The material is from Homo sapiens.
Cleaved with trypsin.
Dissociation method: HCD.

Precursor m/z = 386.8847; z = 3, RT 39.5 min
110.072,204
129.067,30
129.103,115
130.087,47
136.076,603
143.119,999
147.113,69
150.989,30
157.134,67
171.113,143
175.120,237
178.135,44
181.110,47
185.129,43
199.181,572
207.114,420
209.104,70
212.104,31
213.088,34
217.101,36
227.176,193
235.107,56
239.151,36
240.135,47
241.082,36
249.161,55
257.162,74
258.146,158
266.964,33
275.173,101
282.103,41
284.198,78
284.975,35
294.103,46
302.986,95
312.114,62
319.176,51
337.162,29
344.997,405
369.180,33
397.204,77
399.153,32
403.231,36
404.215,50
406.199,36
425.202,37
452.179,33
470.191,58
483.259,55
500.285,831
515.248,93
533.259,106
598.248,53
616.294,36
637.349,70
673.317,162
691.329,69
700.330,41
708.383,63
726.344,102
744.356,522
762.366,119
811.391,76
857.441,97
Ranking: {"GIILAGTEEQK": "99%"}
Modified residues: none
Intensity explained: 37%
Species: Homo sapiens
Observed mass: 1157.632 Da
Annotated peaks: 129.103 = y1-H2O, 130.087 = y1-NH3, 143.119 = a2, 147.113 = y1, 171.113 = b2, 257.162 = y2-H2O, 258.146 = y2-NH3, 275.173 = y2, 284.198 = b3, 337.162 = y6-H2O++, 404.215 = y3, 515.248 = y4-H2O, 533.259 = y4, 616.294 = y5-H2O, 673.317 = y6-H2O, 691.329 = y6, 744.356 = y7-H2O, 762.366 = y7, 857.441 = y8-H2O